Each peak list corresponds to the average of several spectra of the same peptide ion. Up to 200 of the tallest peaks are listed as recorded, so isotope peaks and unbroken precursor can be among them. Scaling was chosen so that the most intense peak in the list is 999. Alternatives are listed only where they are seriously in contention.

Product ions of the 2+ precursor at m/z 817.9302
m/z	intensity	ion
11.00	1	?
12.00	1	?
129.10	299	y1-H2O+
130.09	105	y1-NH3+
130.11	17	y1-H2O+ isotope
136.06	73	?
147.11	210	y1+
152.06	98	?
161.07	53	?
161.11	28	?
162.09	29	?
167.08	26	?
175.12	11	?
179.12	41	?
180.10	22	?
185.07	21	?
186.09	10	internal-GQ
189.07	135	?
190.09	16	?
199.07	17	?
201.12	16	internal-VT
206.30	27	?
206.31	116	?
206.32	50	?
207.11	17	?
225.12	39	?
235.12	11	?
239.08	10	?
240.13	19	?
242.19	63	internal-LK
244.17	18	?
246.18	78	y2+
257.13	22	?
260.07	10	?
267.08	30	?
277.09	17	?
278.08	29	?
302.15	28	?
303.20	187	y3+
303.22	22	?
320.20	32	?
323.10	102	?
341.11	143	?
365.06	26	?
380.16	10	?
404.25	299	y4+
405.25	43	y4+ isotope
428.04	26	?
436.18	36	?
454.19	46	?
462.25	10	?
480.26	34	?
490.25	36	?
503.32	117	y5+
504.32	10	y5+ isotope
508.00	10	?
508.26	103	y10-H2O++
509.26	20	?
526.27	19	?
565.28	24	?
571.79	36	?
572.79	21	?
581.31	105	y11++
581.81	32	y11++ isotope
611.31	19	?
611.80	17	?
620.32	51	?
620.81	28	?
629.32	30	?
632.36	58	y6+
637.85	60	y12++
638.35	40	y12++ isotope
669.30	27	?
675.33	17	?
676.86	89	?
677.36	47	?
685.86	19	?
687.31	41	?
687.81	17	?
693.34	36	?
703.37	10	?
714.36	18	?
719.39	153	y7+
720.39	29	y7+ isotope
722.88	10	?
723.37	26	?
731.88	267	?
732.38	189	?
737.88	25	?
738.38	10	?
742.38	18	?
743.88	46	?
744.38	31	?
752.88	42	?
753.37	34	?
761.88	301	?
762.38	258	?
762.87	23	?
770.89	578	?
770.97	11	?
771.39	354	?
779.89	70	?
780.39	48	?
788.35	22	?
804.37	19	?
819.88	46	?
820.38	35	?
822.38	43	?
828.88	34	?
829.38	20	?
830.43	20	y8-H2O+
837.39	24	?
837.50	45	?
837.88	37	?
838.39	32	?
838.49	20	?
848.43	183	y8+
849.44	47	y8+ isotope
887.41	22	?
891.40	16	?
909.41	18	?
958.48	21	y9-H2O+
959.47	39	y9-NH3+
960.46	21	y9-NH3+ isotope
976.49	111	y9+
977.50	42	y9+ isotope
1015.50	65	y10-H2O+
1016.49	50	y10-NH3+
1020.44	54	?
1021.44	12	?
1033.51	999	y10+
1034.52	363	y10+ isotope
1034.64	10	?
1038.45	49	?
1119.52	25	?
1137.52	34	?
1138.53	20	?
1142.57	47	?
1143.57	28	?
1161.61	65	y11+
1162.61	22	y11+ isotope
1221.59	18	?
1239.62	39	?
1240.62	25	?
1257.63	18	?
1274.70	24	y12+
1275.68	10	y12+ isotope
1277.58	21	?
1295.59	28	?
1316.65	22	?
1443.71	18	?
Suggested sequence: RGM(ox)LKGQESEVTGVK
Estimated probability: 0.99
Could also be: -
Modifications: oxidation on M3; Chemical formula: C67H119N21O24S; Explained intensity: 43%; Backbone bonds with an ion: 12 of 14; Taxon: Escherichia coli; Order taken from the database: R1-M3

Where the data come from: The sample material stems from Escherichia coli. Fragmentation used: HCD.